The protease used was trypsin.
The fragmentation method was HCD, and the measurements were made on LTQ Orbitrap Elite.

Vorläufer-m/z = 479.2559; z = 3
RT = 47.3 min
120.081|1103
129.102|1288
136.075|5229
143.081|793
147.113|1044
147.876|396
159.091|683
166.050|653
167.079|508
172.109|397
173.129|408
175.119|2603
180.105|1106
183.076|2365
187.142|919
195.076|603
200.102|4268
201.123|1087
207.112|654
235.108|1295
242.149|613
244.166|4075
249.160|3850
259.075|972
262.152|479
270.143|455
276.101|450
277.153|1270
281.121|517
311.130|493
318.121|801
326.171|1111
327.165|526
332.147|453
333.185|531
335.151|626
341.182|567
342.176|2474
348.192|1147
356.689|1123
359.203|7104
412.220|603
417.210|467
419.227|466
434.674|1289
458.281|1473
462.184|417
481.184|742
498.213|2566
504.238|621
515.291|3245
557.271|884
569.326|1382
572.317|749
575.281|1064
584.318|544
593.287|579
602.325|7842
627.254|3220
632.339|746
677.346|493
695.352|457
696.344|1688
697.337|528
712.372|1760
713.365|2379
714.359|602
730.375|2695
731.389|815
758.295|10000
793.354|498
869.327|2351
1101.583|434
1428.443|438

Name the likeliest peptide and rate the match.
IYAASSLQSGVPSR
Confidence: 0.99

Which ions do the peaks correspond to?
Imm-Y: 136.075
int(AA): 143.081
int(SL-CO): 173.129
y1+: 175.119
y3++: 180.105
int(SL): 201.123
int(YA-CO): 207.112
int(YA): 235.108
int(LQ): 242.149
a2+: 249.160
y2+: 262.152
b2+: 277.153
int(SGVP): 341.182
y3-NH3+: 342.176
b3+: 348.192
y7-H2O++: 356.689
y3+: 359.203
b4+: 419.227
y4+: 458.281
y5+: 515.291
b6-H2O+: 575.281
y6-H2O+: 584.318
b6+: 593.287
y6+: 602.325
y7-H2O+: 712.372
y7-NH3+: 713.365
y7+: 730.375

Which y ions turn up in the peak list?
y1, y2, y3, y4, y5, y6 and y7.

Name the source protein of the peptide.
Immunoglobulin kappa variable 1D-12 (IGKV1D-12, P01611), residues 70 to 83 (not unique: other genes encoding it, 6).

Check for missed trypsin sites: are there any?
It has none.